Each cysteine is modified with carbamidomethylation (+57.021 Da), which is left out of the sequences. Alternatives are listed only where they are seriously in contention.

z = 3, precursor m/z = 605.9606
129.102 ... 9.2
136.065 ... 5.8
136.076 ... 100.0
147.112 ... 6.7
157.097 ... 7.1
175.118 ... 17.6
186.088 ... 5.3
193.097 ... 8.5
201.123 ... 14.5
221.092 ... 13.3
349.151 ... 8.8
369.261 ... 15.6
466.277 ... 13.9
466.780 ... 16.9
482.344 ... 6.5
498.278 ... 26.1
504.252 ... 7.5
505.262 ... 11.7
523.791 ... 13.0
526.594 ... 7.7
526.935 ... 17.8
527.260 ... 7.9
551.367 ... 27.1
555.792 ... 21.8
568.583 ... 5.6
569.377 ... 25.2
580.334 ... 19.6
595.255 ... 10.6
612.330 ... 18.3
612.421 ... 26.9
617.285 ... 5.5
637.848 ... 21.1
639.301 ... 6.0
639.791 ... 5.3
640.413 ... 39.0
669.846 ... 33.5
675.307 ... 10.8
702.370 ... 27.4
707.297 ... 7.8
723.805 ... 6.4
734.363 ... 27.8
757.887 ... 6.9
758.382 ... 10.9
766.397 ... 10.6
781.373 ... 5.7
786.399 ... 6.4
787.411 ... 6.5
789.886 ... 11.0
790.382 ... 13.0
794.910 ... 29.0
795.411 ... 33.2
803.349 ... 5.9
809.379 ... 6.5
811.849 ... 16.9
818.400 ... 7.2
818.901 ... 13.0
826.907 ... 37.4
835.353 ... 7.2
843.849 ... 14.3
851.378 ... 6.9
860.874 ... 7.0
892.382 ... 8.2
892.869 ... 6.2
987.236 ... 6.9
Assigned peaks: 136.076 = immonium Y, 826.907 = y14 2+, 669.846 = y11 2+, 795.411 = y14-CH4SO 2+ iso1, 794.910 = y14-CH4SO 2+, 734.363 = y12 2+, 702.370 = y12-CH4SO 2+, 498.278 = y8 2+, 555.792 = y9 2+, 637.848 = y11-CH4SO 2+, 580.334 = y10-CH4SO 2+, 612.330 = y10 2+, 175.118 = y1, 466.277 = y8-CH4SO 2+, 221.092 = b2, 523.791 = y9-CH4SO 2+, 818.901 = y14-NH3 2+ iso1, 790.382 = y13-NH3 2+ iso1, 789.886 = y13-NH3 2+, 349.151 = b3, 193.097 = a2, 818.400 = y14-NH3 2+
Best match: YGQEDIDVM(ox)GLTFRR
Estimated confidence: 99%
Modifications: oxidation on M9
Precursor error: -1.2 ppm
Share of listed intensity explained: 53%
Cleavages seen: 8 of 14
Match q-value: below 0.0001
Organism: Mus musculus
Precursor neutral mass: 1814.860 Da
Order taken from the database: V8-R14

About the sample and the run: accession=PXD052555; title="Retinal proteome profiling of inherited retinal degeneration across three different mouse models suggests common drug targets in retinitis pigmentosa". The biological source of the sample is Mus musculus. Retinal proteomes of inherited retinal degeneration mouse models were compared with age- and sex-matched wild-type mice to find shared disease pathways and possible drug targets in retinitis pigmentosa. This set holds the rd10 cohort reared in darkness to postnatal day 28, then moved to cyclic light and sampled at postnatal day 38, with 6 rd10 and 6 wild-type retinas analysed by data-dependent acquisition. Enzyme used for proteolysis: trypsin. Which instrument and fragmentation? Q Exactive and HCD.